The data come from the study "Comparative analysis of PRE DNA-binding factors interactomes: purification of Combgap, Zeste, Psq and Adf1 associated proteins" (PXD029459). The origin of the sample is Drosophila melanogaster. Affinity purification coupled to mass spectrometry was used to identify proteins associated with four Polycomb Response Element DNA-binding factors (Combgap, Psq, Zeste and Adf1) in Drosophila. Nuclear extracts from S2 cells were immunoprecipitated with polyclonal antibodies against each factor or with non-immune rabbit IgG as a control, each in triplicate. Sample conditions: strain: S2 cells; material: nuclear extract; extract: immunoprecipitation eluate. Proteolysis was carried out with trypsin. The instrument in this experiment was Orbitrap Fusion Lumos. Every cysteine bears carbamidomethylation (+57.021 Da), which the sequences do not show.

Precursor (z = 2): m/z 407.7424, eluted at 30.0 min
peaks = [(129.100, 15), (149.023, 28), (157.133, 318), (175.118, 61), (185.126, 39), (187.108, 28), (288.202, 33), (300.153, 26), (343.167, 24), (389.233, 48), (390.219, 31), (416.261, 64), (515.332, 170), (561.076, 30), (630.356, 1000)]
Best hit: AIDVQLR
Confidence in the match: 0.99
Alternatives: none found
Elemental formula: C35H63N11O11; Calculated monoisotopic mass: 813.4709 Da; Precursor error: -0.7 ppm; Bond coverage: 5 of 6; Organism: Drosophila melanogaster; Observed mass: 813.470 Da; Order not shown by the fragments: A1-I2
Peak identities: 157.133 = a2; 175.118 = y1; 185.126 = b2; 288.202 = y2; 300.153 = b3; 416.261 = y3; 515.332 = y4; 630.356 = y5